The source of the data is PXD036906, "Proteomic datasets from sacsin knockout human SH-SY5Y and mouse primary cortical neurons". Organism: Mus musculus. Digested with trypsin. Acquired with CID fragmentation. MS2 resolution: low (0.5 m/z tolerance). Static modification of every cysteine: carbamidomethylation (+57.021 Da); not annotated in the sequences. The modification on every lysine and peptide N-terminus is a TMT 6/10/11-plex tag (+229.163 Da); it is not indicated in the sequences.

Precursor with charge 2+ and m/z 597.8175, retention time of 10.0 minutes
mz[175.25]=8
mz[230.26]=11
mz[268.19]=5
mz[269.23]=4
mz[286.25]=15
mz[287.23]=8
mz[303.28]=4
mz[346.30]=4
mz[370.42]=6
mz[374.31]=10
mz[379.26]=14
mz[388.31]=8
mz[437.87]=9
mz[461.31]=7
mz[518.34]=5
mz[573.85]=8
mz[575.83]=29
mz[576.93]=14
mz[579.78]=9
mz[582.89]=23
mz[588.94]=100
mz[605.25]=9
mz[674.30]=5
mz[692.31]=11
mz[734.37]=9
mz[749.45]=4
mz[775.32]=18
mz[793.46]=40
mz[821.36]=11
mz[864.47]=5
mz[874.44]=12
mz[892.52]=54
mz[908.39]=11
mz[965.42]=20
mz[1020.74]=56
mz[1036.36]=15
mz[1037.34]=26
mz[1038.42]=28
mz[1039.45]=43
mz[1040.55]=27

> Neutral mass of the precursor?
That works out to 1193.620 Da: (m/z − 1.00728) × 2.

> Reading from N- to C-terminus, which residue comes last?
Arginine [R].

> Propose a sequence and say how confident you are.
GSSGSSTVQR - 99%

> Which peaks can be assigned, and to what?
175.25 y_1
303.28 y_2
734.37 y_7
821.36 y_8
908.39 y_9
374.31 b_2
461.31 b_3
518.34 b_4
605.25 b_5
692.31 b_6
793.46 b_7
892.52 b_8
1020.74 b_9
286.25 y_2-NH3
674.30 b_6-H2O
775.32 b_7-H2O
874.44 b_8-H2O
346.30 a_2
864.47 a_8
588.94 precursor-H2O++

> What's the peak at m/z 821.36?
mz=821.36; ion=y_8; description=the last 8 residues (SGSSTVQR), charge 1+

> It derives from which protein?
LIM domain-containing protein 2 (Limd2, Q8BGB5), residues 18 to 27.